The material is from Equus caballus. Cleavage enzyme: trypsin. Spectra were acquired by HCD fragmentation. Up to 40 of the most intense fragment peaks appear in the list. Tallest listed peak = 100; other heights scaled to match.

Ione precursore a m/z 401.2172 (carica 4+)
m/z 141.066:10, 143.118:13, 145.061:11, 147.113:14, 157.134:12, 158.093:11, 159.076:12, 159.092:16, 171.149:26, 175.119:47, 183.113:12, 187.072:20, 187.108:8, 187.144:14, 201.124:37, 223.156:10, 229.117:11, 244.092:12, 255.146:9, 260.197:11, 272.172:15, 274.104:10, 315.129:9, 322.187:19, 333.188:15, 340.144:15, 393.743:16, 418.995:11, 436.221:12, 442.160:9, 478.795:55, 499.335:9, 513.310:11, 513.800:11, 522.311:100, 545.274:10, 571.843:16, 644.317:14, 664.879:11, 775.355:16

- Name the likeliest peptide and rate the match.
  * SGEGEVSGLMRKVPR: 99%

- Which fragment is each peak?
  522.311 is y9++, 478.795 is y8++, 175.119 is y1, 201.124 is int. EV-CO, 187.072 is int. GE, 571.843 is y10++, 393.743 is y6++, 272.172 is y2, 159.076 is int. GE-CO, 244.092 is int. GEG, 145.061 is b2, 158.093 is y1-NH3, 513.310 is y9-H2O++, 513.800 is y9-NH3++, 229.117 is int. EV, 664.879 is y12++, 274.104 is b3, 442.160 is b5-H2O, 255.146 is y2-NH3, 499.335 is y4, 187.108 is int. VS

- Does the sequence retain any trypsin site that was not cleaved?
  The sequence shows 2: after R11 and K12.

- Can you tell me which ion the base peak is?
  m/z 522.311 is labelled y9++, which refers to the last 9 residues (SGLMRKVPR), charge 2+.

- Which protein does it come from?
  Transcription intermediary factor 1-beta (TRIM28, A0A3Q2I129), residues 472 to 486.